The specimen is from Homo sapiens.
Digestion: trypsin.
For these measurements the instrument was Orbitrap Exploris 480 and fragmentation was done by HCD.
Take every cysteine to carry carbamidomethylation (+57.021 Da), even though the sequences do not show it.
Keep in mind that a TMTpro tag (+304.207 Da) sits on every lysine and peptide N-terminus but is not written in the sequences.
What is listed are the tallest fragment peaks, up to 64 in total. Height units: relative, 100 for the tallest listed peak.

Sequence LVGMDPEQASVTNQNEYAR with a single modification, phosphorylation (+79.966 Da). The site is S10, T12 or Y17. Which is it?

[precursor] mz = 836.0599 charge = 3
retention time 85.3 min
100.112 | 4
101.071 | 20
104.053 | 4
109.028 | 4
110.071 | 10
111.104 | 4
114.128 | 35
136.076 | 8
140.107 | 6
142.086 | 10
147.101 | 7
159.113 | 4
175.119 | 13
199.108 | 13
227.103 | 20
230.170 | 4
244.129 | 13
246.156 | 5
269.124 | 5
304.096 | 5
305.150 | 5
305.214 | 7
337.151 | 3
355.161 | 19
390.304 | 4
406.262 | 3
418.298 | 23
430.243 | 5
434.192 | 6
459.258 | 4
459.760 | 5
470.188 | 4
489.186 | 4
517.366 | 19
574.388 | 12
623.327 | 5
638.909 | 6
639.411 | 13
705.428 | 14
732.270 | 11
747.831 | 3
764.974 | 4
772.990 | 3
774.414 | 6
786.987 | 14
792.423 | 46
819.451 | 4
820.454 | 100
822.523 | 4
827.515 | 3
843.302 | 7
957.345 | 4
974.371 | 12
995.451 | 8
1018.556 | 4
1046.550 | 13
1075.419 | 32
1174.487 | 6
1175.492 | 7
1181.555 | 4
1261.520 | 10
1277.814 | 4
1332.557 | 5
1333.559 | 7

Localized to Y17: LVGMDPEQASVTNQNEY[Phospho]AR. Placement on Y17 fits y3 at 489.186, y5 at 732.270 and y7 at 974.371; placement on T12 does not. The site that agrees with y5 at 732.270, y7 at 974.371 and y8 at 1075.419 is Y17 and not S10.

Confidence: 0.99
Fragment matches: 101.07 -> immonium Q | 104.05 -> immonium M | 136.08 -> immonium Y | 175.12 -> y1 | 199.11 -> int. PE-CO | 227.10 -> int. PE | 246.16 -> y2 | 304.10 -> int. GMD | 305.21 -> whole tag | 337.15 -> int. PEQ-H2O | 355.16 -> int. PEQ | 390.30 -> a1 | 418.30 -> b1 | 470.19 -> int. DPEQ | 489.19 -> y3 | 517.37 -> b2 | 574.39 -> b3 | 705.43 -> b4 | 732.27 -> y5 | 820.45 -> b5 | 843.30 -> y6-NH3 | 957.35 -> y7-NH3 | 974.37 -> y7 | 1018.56 -> a7 | 1046.55 -> b7 | 1075.42 -> y8 | 1174.49 -> y9 | 1175.49 -> y9 isotope | 1261.52 -> y10 | 1332.56 -> y11 | 1333.56 -> y11 isotope